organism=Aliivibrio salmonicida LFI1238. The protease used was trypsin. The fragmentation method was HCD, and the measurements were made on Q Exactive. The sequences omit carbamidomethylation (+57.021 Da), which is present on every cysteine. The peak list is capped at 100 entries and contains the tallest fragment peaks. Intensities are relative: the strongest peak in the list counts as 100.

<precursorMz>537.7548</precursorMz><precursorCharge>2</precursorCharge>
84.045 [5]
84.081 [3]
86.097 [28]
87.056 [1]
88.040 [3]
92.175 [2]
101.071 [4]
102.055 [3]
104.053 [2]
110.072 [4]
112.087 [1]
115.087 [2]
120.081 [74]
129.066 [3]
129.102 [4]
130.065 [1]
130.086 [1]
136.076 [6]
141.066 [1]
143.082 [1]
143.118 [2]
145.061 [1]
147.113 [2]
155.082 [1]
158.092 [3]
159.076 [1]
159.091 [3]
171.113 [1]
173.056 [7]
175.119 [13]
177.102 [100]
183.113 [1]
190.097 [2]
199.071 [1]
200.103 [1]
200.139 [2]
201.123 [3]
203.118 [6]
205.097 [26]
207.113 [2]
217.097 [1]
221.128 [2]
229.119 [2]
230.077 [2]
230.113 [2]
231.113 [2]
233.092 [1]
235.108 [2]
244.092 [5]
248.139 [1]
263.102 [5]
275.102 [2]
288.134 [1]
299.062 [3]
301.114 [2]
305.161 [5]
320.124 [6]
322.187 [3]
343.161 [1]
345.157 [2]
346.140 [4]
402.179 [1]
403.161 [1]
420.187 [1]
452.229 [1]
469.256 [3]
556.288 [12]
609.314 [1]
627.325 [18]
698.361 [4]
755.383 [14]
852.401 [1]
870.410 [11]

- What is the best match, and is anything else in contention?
  - GFDGAASFFR | 99%

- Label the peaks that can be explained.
  175.119 is y1; 322.187 is y2; 469.256 is y3; 556.288 is y4; 627.325 is y5; 698.361 is y6; 755.383 is y7; 870.410 is y8; 205.097 is b2; 320.124 is b3; 158.092 is y1-NH3; 305.161 is y2-NH3; 452.229 is y3-NH3; 609.314 is y5-H2O; 852.401 is y8-H2O; 177.102 is a2; 101.071 is int. GA-CO; 115.087 is int. AA-CO; 129.066 is int. GA; 141.066 is int. AS-H2O; 143.082 is int. AA; 145.061 is int. DG-CO; 159.076 is int. AS; 173.056 is int. DG; 200.103 is int. GAA; 207.113 is int. SF-CO; 217.097 is int. SF-H2O; 230.113 is int. AAS; 235.108 is int. SF; 244.092 is int. DGA; 263.102 is int. FD; 88.040 is immonium D; 112.087 is immonium R-NH3; 120.081 is immonium F

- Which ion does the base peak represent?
  m/z 177.102 is identified as a2, representing the first 2 residues (GF), charge 1+, minus CO.

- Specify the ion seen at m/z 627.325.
  m/z 627.325: y5, the last 5 residues (ASFFR), charge 1+.